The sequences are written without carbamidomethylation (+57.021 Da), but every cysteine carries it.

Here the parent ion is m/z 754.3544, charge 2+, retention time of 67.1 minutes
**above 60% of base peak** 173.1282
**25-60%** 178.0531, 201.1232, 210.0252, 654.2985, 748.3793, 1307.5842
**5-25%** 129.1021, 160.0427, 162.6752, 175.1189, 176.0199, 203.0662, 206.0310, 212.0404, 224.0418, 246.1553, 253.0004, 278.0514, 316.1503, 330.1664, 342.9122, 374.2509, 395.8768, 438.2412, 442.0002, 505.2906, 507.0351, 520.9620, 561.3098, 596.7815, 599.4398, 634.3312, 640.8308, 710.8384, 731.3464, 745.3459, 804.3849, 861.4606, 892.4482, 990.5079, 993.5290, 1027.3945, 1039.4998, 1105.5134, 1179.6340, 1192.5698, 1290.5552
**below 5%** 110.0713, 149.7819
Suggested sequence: SLDSDEINEMKAR (0.99)
PTMs: none | Precursor mass error: -2.8 ppm | Backbone bonds with an ion: 11 of 12 | Order not fixed by the main ion series: S4-D5
Peak assignments: 173.1282 [a2]; 175.1189 [y1]; 201.1232 [b2]; 203.0662 [int(DS)]; 246.1553 [y2]; 316.1503 [b3]; 374.2509 [y3]; 505.2906 [y4]; 596.7815 [y10^2]; 634.3312 [y5]; 654.2985 [y11^2]; 710.8384 [y12^2]; 731.3464 [y6-NH3]; 745.3459 [precursor-H2O^2]; 748.3793 [y6]; 861.4606 [y7]; 990.5079 [y8]; 1192.5698 [y10]; 1290.5552 [y11-NH3]; 1307.5842 [y11]

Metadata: The biological source of the sample is Arabidopsis thaliana. Conditions of this sample: material: flowers, immunoprecipitated. Digestion of the proteins employed trypsin. The mass spectrometer used for acquisition was Q Exactive.